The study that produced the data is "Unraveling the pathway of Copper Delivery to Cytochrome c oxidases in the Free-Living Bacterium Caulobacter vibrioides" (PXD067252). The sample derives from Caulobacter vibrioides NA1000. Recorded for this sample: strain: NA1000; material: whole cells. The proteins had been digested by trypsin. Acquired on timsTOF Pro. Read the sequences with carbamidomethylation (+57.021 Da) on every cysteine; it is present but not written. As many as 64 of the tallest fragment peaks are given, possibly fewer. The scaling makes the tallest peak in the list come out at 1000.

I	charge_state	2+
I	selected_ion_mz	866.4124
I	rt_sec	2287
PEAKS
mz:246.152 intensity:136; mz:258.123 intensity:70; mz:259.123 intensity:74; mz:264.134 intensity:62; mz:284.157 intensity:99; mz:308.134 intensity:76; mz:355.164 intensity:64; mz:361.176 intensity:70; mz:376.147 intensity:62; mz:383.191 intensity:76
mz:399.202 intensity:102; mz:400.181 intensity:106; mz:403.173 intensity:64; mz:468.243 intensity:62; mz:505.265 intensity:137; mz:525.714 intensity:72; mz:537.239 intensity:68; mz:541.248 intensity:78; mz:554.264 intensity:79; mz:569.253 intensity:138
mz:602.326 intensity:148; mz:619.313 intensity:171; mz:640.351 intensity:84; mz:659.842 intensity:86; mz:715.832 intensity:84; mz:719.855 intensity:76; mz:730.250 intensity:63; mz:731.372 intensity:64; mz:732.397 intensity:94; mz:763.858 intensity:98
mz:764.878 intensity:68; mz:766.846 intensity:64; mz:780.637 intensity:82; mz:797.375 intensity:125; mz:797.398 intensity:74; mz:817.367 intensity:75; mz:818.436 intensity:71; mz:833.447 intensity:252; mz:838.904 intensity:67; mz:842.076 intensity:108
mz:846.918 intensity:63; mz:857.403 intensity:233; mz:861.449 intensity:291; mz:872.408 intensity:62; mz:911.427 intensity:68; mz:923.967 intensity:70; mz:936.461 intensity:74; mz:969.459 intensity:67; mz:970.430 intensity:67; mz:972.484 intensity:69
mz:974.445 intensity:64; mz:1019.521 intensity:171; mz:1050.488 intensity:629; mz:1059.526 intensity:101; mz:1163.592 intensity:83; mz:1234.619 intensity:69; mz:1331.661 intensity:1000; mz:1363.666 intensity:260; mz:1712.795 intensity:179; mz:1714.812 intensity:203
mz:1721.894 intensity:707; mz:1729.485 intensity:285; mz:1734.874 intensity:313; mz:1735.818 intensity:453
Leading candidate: GEVDPALDGFEQIDAR (99%)
Formula: C74H114N20O28
Precursor error: -0.5 ppm
Share of listed intensity explained: 31%
Cleavages seen: 9 of 15
Source protein: Methyltransferase (CCNA_00227, A0A0H3C429)
Taxon: Caulobacter vibrioides
Measured neutral mass: 1730.810 Da
Order not fixed by the main ion series: G1-D4, G9-F10, Q12-I13, A15-R16
Fragment ions:
246.152 y2+
361.176 y3+
383.191 VDPA internal
569.253 b6+
602.326 y5+
731.372 y6+
764.878 y14-NH3++
797.375 b8+
857.403 precursor-H2O++
1050.488 y9+
1163.592 y10+
1234.619 y11+
1331.661 y12+